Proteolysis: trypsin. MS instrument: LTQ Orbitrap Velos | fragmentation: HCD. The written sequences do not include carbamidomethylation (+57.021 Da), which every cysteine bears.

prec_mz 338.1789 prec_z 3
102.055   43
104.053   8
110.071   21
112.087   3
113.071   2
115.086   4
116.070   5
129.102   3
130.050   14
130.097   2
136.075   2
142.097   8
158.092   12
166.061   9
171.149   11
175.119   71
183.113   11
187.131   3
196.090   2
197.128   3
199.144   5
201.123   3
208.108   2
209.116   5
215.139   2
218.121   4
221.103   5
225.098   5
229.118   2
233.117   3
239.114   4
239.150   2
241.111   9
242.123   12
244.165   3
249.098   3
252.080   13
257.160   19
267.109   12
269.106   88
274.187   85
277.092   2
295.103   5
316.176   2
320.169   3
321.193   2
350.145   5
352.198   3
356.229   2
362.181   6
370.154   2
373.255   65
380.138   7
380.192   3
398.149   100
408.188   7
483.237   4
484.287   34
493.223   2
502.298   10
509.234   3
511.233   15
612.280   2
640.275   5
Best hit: MHELEVVR (confident)
PTMs: none
Calculated mass: 1011.5172 Da
Share of listed intensity explained: 81%
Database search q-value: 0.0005
Neutral mass: 1011.515 Da
Assignments:
102.06 → immonium E
104.05 → immonium M
110.07 → immonium H
112.09 → immonium R-NH3
158.09 → y1-NH3+
171.15 → internal VV-CO
175.12 → y1+
187.13 → y3++
199.14 → internal VV
201.12 → internal EV-CO
229.12 → internal EV
239.11 → internal HE-CO
241.11 → a2+
249.10 → internal HE-H2O
257.16 → y2-NH3+
267.11 → internal HE
269.11 → b2+
274.19 → y2+
356.23 → y3-NH3+
362.18 → internal HEL-H2O
370.15 → a3+
373.26 → y3+
380.14 → b3-H2O+
380.19 → internal HEL
398.15 → b3+
483.24 → a4+
484.29 → y4-H2O+
493.22 → b4-H2O+
502.30 → y4+
509.23 → internal HELE
511.23 → b4+
612.28 → a5+
640.28 → b5+